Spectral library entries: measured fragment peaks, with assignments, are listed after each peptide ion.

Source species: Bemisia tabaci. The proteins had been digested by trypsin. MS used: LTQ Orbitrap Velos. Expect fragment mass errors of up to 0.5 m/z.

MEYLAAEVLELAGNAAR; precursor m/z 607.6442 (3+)
246.32|5
261.15|3 b2+
317.51|3
431.38|13 y4+
432.47|3 y4+ M+1
454.45|3
471.33|10 y5-NH3+
488.28|100 y5+
489.28|20 y5+ M+1
490.30|3
510.87|12 b9++
537.07|4 b4+
538.19|2
541.52|2
542.31|5 y6-NH3+
556.20|2
559.23|35 y6+
560.22|7 y6+ M+1
575.42|15 b10++
580.33|2
584.30|2
589.29|4
590.34|4
591.43|3
592.65|3
593.92|3
596.07|5
598.46|5
599.30|2
631.96|70 b11++
632.81|5
655.42|5
658.49|8
667.51|98 b12++
668.33|12
672.38|13 y7+
673.34|4 y7+ M+1
679.29|9 b6+
680.32|4 b6+ M+1
696.02|12 b13++
726.32|4
752.13|2
752.78|3
767.98|2
772.19|5
772.95|4
779.91|3
781.44|3
784.43|2
788.53|30 b15++
789.34|7
797.47|2
801.33|9 y8+
808.33|8 b7+
824.06|12 b16++
824.91|4
907.30|12 b8+
908.34|3 b8+ M+1
1020.33|5 b9+
1073.36|3
1149.41|19 b10+
1150.34|11 b10+ M+1
1262.60|3 b11+
1263.52|2 b11+ M+1
Posterior probability: 99%